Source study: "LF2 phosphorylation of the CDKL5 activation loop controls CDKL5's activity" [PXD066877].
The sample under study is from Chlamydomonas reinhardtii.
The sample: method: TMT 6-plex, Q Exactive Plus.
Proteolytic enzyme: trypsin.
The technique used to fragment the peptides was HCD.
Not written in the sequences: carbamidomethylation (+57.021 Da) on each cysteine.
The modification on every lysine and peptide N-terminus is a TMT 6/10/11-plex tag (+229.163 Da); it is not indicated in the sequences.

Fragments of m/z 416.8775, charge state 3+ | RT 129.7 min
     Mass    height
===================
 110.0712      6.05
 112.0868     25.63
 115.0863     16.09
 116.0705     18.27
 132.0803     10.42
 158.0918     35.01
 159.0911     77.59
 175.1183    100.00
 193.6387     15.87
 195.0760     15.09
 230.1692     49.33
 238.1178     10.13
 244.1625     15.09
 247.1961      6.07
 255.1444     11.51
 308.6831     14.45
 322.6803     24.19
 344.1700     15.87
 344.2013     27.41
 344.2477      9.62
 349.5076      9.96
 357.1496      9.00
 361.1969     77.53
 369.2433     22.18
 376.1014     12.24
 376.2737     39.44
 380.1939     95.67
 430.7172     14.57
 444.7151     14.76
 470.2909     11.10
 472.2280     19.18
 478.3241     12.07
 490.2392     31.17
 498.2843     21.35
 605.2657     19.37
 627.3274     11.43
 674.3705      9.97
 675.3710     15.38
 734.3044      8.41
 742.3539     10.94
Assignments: 112.09 imm R-NH3, 158.09 y1-NH3, 159.09 imm W, 175.12 y1, 193.64 b1++, 230.17 cleaved tag, 322.68 b3++, 344.17 y2-NH3, 361.20 y2, 380.19 b4++, 444.72 b5++, 472.23 y3-H2O, 490.24 y3, 498.28 b2-NH3, 605.27 y4, 627.33 b3-NH3, 734.30 y5, 742.35 b4-NH3
Rank 1: REEDEWR
Probability correct: 0.99
Modified residues: only the fixed ones | Formula: C50[13C]4H82N15[15N]O18 | Theoretical neutral mass: 1247.6098 Da | Precursor mass error: +0.7 ppm | Intensity explained: 67% | Bond coverage: 6 of 6 | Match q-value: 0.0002 | Neutral mass: 1247.611 Da | Order not fixed by the main ion series: none